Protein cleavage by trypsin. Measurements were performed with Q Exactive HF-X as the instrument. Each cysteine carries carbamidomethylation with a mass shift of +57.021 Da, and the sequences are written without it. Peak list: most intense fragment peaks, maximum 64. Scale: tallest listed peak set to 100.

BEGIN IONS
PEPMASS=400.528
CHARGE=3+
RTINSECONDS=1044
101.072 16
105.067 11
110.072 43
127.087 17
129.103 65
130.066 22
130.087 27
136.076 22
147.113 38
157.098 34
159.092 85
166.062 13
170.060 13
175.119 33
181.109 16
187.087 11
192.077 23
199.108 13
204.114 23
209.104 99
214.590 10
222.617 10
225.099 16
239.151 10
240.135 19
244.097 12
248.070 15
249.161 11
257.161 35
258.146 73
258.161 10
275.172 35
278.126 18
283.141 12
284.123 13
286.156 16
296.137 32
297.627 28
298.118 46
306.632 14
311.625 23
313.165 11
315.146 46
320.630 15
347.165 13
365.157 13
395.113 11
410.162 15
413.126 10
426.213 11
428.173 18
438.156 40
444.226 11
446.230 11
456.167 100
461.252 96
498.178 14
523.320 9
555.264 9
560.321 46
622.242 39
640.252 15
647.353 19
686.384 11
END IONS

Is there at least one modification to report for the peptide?
No, none.

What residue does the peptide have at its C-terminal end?
Lysine, symbol K.

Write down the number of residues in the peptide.
Length: 10 residues.

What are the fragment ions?
  147.113 y1
  275.172 y2
  461.252 y3
  560.321 y4
  647.353 y5
  209.104 b2
  296.137 b3
  456.167 b4
  640.252 b6
  320.630 b6++
  129.103 y1-H2O
  130.087 y1-NH3
  257.161 y2-H2O
  258.146 y2-NH3
  444.226 y3-NH3
  222.617 y3-NH3++
  278.126 b3-H2O
  438.156 b4-H2O
  622.242 b6-H2O
  311.625 b6-H2O++
  181.109 a2
  428.173 a4
  225.099 HS internal
  248.070 SC internal
  258.161 VW-CO internal
  286.156 VW internal
  315.146 WQ internal
  101.072 imm Q
  110.072 imm H
  159.092 imm W

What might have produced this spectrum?
AHSCPSVWQK
Confidence: confident
Close rivals: none